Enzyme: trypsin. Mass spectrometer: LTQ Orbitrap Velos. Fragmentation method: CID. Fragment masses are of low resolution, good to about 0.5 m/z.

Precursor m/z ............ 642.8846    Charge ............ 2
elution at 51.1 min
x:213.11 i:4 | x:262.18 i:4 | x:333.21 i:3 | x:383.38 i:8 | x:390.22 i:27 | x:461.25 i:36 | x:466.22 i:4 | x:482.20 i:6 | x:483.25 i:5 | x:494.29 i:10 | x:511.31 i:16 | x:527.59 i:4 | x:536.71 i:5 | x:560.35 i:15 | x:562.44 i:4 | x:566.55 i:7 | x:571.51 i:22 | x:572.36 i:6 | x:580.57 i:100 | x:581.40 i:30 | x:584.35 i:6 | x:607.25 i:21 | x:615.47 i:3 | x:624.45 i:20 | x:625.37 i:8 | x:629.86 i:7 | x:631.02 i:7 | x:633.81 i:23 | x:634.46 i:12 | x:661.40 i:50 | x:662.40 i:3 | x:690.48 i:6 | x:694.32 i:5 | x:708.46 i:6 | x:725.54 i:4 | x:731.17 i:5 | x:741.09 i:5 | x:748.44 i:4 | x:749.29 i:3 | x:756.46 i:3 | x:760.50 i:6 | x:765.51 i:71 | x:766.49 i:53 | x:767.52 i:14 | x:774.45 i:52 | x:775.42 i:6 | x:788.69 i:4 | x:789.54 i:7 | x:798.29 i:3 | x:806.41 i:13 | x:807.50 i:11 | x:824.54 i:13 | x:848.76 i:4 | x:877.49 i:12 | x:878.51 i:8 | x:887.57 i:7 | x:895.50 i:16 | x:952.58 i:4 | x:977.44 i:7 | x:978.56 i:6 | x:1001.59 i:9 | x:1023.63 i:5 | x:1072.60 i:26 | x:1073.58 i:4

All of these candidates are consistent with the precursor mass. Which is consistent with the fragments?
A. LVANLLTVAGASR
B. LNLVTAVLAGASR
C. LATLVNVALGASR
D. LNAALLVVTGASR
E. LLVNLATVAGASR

A = LVANLLTVAGASR.

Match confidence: 0.99
Marked peaks:
y8+: 774.45
y7+: 661.40
y5+: 461.25
y4+: 390.22
y11+: 1072.60
precursor-H2O++: 633.81
b6+: 624.45
b5+: 511.31
b9+: 895.50
y6+: 560.35
b8+: 824.54
b9-H2O+: 877.49
b5-NH3+: 494.29
y10+: 1001.59
b6+ isotope: 625.37
y9+: 887.57
b7-NH3+: 708.46
y8+ isotope: 775.42
b11+: 1023.63
y11+ isotope: 1073.58
b7+: 725.54
y2+: 262.18
b10+: 952.58
b2+: 213.11
y3+: 333.21
y7+ isotope: 662.40
y8-H2O+: 756.46